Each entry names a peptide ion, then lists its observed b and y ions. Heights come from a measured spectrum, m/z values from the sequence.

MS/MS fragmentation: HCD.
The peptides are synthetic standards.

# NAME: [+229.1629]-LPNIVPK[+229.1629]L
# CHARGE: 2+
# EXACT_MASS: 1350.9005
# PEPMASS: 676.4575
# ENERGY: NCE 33
m/z	Int.	Ion
343.254	100	b1+
440.307	1	b2+
489.360	1	y2+
505.334	6	y7++
554.350	3	b3+
586.413	74	y3+
610.910	8	b7++
667.434	13	b4+
685.481	13	y4+
766.502	20	b5+
798.565	3	y5+
912.608	2	y6+
1009.661	58	y7+
//

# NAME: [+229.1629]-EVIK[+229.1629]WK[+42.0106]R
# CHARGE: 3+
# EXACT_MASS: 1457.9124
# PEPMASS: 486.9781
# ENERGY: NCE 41
m/z	Int.	Ion
175.119	100	y1+
345.224	10	y2+
359.213	77	b1+
444.784	6	y4++
458.281	64	b2+
464.815	88	b4++
501.327	11	y5++
531.304	21	y3+
550.861	18	y6++
557.855	19	b5++
571.365	35	b3+
888.562	5	y4+
1001.646	4	y5+
//

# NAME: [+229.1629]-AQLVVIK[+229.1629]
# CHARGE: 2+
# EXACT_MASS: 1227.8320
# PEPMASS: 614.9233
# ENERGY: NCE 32
m/z	Int.	Ion
301.207	59	b1+
376.276	77	y1+
429.266	70	b2+
489.360	70	y2+
542.350	74	b3+
588.428	88	y3+
641.418	100	b4+
687.497	74	y4+
740.487	78	b5+
800.581	47	y5+
853.571	48	b6+
928.639	48	y6+
//

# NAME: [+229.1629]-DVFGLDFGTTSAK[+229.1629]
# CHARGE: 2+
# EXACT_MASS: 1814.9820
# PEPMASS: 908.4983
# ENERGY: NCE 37
m/z	Int.	Ion
345.197	100	b1+
376.276	43	y1+
444.266	58	b2+
447.313	23	y2+
534.345	28	y3+
591.334	35	b3+
635.393	20	y4+
648.355	40	b4+
736.440	11	y5+
761.440	19	b5+
793.462	26	y6+
876.466	69	b6+
940.530	41	y7+
1023.535	10	b7+
1055.557	19	y8+
1080.556	8	b8+
1168.641	6	y9+
1181.604	6	b9+
1225.663	15	y10+
1282.652	3	b10+
1369.684	2	b11+
1372.731	12	y11+
1440.721	2	b12+
1471.799	5	y12+
//

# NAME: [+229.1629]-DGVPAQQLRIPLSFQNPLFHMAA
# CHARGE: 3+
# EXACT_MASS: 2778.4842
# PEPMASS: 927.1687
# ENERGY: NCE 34
m/z	Int.	Ion
345.197	13	b1+
402.219	6	b2+
429.191	14	y4+
501.287	31	b3+
576.260	3	y5+
597.843	15	b9++
598.340	6	b4+
654.385	20	b10++
669.377	5	b5+
759.454	18	b12++
786.397	4	y7+
797.435	6	b6+
802.970	29	b13++
876.504	24	b14++
925.494	3	b7+
928.006	2	y16++
940.533	36	b15++
997.555	100	b16++
1038.578	3	b8+
1046.081	13	b17++
1102.623	31	b18++
1176.157	24	b19++
//

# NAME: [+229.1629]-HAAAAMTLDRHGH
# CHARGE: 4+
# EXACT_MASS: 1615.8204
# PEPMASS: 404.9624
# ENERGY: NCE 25
m/z	Int.	Ion
156.077	47	y1+
184.118	28	b1++
213.098	15	y2+
219.637	64	b2++
253.633	7	y4++
255.155	79	b3++
290.674	57	b4++
326.192	26	b5++
346.503	2	y9+++
350.157	4	y3+
367.229	100	b1+
367.688	8	y6++
391.713	4	b6++
393.861	3	y11+++
418.212	36	y7++
438.266	48	b2+
442.237	5	b7++
468.917	4	b11+++
483.732	52	y8++
487.924	7	b12+++
506.258	11	y4+
509.303	23	b3+
519.251	54	y9++
554.769	89	y10++
580.340	17	b4+
590.288	31	y11++
621.285	17	y5+
625.807	6	y12++
634.343	7	b10++
651.378	16	b5+
734.369	15	y6+
782.418	4	b6+
835.417	18	y7+
883.466	3	b7+
966.457	4	y8+
//

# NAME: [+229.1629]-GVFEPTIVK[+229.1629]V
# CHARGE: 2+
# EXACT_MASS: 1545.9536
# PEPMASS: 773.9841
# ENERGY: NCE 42
m/z	Int.	Ion
287.192	69	b1+
386.260	91	b2+
475.344	59	y2+
533.328	59	b3+
574.413	39	y3+
662.371	100	b4+
687.497	13	y4+
715.445	8	b9++
759.424	10	b5+
788.544	5	y5+
860.472	29	b6+
885.597	50	y6+
973.556	19	b7+
1014.640	5	y7+
1072.624	11	b8+
1161.708	6	y8+
1260.776	2	y9+
//

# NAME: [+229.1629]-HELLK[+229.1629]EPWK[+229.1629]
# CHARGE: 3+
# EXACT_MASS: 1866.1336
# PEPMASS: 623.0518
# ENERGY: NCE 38
m/z	Int.	Ion
330.208	3	y3++
367.229	42	b1+
376.276	61	y1+
496.272	47	b2+
540.352	31	b5++
562.355	17	y2+
573.358	17	y5++
604.874	50	b6++
609.356	28	b3+
629.900	11	y6++
653.400	6	b7++
659.408	100	y3+
686.442	22	y7++
722.440	17	b4+
746.440	6	b8++
750.963	22	y8++
788.450	22	y4+
1145.708	3	y5+
//

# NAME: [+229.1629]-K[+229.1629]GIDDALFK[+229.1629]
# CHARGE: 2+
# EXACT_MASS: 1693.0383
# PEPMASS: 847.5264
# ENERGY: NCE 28
m/z	Int.	Ion
376.276	67	y1+
436.784	6	b4++
494.297	7	b5++
523.344	39	y2+
586.358	5	b7++
587.428	37	b1+
636.428	12	y3+
644.450	7	b2+
659.892	8	b8++
707.465	100	y4+
757.534	14	b3+
822.492	81	y5+
872.561	83	b4+
937.519	10	y6+
987.588	85	b5+
1058.625	7	b6+
1107.625	25	y8+
1171.709	16	b7+
1318.777	15	b8+
//

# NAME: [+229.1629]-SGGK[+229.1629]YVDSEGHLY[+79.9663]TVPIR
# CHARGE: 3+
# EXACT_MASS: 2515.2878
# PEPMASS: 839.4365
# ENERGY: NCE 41
m/z	Int.	Ion
175.119	88	y1+
288.203	11	y2+
317.202	19	b1+
374.224	9	b2+
385.256	81	y3+
394.755	11	b4++
431.245	5	b3+
476.287	14	b5++
484.324	15	y4+
525.821	12	b6++
539.776	9	y8++
583.335	100	b7++
585.372	21	y5+
626.851	11	b8++
691.372	32	b9++
719.883	77	b10++
788.412	36	b11++
828.402	15	y6+
844.954	11	b12++
941.486	28	y7+
1078.545	11	y8+
1135.566	16	y9+
1165.662	13	b7+
1351.641	12	y11+
1381.736	8	b9+
1438.758	9	b10+
//

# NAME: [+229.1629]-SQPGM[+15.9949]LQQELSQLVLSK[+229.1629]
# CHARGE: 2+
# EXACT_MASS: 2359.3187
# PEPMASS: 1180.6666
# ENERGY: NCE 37
m/z	Int.	Ion
317.202	40	b1+
376.276	39	y1+
445.261	100	b2+
463.308	68	y2+
542.314	4	b3+
576.392	69	y3+
599.335	17	b4+
675.460	34	y4+
746.370	11	b5+
788.544	21	y5+
859.455	7	b6+
916.603	12	y6+
958.540	4	y15++
987.513	9	b7+
1003.635	22	y7+
1115.572	3	b8+
1116.719	13	y8+
1244.614	4	b9+
1245.762	8	y9+
1373.820	5	y10+
1501.879	4	y11+
1614.963	2	y12+
//

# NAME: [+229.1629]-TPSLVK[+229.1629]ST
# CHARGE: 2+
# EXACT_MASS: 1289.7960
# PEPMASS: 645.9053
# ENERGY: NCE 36
m/z	Int.	Ion
331.218	57	b1+
480.800	2	y7++
515.303	6	b3+
542.860	13	b6++
564.355	25	y3+
586.376	8	b7++
628.387	16	b4+
663.424	16	y4+
727.455	16	b5+
776.508	9	y5+
863.540	10	y6+
960.593	100	y7+
//

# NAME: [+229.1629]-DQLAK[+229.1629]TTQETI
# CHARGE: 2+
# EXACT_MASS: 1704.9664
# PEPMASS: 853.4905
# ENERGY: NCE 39
m/z	Int.	Ion
132.102	4	y1+
233.150	8	y2+
345.197	100	b1+
473.256	66	b2+
507.821	29	b5++
558.345	43	b6++
586.340	44	b3+
608.869	22	b7++
657.377	39	b4+
672.898	30	b8++
737.419	30	b9++
787.943	8	b10++
1014.635	4	b5+
1049.604	5	y7+
1120.641	6	y8+
1233.725	2	y9+
1344.789	2	b8+
1361.784	3	y10+
//